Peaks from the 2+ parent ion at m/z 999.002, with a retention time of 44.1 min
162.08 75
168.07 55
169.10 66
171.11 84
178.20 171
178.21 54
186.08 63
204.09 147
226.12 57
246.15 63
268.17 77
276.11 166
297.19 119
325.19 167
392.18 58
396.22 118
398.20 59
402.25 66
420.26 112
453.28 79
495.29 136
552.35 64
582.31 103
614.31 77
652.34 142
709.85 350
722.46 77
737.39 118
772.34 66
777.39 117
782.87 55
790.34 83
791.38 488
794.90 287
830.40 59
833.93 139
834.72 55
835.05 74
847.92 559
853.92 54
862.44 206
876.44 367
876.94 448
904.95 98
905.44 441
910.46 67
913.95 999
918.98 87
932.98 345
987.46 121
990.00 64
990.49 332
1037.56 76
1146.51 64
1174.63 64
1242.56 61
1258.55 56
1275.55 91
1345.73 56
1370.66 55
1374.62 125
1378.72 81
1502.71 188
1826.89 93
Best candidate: AVPAGVKVEELNHEDYLN
Posterior probability: 0.99
Could also be: none
Formula: C88H137N23O30
Bonds covered: 12 of 17
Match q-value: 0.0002
Protein match: Plastocyanin (LOC112295042, A9RDX6)
Position in protein: 114-131
Species: Physcomitrium patens
Precursor neutral mass: 1995.989 Da
Explained peaks:
internal PA: 169.10
b2: 171.11
internal PAG: 226.12
y2: 246.15
b3: 268.17
internal VPAG: 325.19
y3-NH3: 392.18
b5: 396.22
internal PAGVK: 453.28
b6: 495.29
internal PAGVKV: 552.35
b8: 722.46
b14^2+: 737.39
y6: 790.34
b15^2+: 794.90
b16^2+: 876.44
b16^2+ 13C: 876.94
y16-H2O^2+: 904.95
y16-NH3^2+: 905.44
y16^2+: 913.95
b17^2+: 932.98
precursor-H2O^2+: 990.00
precursor-NH3^2+: 990.49
y9: 1146.51
y10: 1275.55
y11: 1374.62
y12: 1502.71
y16: 1826.89

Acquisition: In terms of species, the sample is from Physcomitrium patens. Peptidomic mass spectrometry of the moss Physcomitrella patens was used to validate translation of small open reading frames predicted in long non-coding RNAs. Sample details: material: gametophore; extract: endogenous peptides. The peptides under study were measured in the absence of a protease digestion step. How were the spectra acquired? On Q Exactive HF, using HCD.